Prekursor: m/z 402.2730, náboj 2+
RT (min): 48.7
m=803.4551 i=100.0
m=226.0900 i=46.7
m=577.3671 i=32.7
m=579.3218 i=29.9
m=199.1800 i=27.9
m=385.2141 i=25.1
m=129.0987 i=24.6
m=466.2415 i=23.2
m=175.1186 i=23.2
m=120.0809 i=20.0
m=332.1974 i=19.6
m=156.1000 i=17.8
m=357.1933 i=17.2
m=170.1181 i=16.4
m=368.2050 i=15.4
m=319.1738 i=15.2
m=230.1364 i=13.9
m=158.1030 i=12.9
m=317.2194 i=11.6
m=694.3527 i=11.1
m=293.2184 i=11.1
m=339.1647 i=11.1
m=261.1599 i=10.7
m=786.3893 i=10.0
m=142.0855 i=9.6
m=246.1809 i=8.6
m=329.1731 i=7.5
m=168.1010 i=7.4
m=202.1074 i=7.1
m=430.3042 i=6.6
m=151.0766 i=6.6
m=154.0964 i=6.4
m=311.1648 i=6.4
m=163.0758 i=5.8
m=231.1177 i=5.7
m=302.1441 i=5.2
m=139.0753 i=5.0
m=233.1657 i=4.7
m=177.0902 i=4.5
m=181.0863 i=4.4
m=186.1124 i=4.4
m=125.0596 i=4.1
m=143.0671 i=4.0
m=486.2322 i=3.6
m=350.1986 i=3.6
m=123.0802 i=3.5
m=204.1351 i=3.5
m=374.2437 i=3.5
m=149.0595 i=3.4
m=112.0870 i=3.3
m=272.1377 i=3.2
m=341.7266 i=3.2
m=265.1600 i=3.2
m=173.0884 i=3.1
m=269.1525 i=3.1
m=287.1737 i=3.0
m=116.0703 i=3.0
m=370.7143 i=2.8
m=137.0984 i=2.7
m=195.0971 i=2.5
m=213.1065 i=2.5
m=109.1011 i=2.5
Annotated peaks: 246.1809 y2; 317.2194 y3; 430.3042 y4; 577.3671 y5; 374.2437 b3; 199.1800 a2; 120.0809 imm. F
Candidates, best first:
#1 LLFLAVK (confidence 0.40)
Observed mass: 802.531 Da

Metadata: Peptides were produced with trypsin as the protease.